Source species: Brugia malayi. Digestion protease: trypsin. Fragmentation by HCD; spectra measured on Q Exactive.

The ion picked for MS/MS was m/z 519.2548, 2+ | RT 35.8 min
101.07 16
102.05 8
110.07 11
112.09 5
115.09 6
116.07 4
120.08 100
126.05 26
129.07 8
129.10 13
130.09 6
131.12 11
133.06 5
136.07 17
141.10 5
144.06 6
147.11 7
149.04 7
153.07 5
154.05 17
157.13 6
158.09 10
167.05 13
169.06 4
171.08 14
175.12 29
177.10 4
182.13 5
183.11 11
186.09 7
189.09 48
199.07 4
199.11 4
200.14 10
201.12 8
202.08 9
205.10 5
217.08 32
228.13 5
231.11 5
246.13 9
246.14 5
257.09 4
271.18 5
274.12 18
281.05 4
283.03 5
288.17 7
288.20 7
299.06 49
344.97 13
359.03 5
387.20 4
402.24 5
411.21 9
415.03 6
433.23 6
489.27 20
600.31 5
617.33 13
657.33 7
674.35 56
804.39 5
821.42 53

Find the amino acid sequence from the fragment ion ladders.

A neutral mass of 1036.495 Da follows from the precursor at m/z 519.2548 with charge 2+.

The y series is read from the C-terminus and starts from water plus a proton (19.018):
y1 175.12: +156.10 = R
y2 288.20: +113.08 = L/I
y3 402.24: +114.04 = N
y4 489.27: +87.03 = S
y5 617.33: +128.06 = Q
y6 674.35: +57.02 = G
y7 821.42: +147.07 = F
From the final y ion to the whole peptide (MH+): 216.08 = a gap that fits D + T, or E + S (order open)

These steps get as far as (216.08 Da)FGQSNLR, leaving the gaps open. Read L as L or I.

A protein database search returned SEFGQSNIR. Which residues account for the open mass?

Gap 216.08 -> SE (216.075)
The whole peptide comes to 1036.494 Da, against 1036.495 measured.

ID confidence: 0.99
Annotated peaks:
- 175.12: y1
- 288.20: y2
- 402.24: y3
- 489.27: y4
- 617.33: y5
- 674.35: y6
- 821.42: y7
- 411.21: y7++
- 217.08: b2
- 158.09: y1-NH3
- 271.18: y2-NH3
- 600.31: y5-NH3
- 657.33: y6-NH3
- 804.39: y7-NH3
- 199.07: b2-H2O
- 189.09: a2
- 177.10: int(FG-CO)
- 186.09: int(GQ)
- 200.14: int(NI-CO)
- 202.08: int(SN)
- 205.10: int(FG)
- 228.13: int(NI)
- 101.07: immonium Q
- 102.05: immonium E
- 112.09: immonium R-NH3
- 120.08: immonium F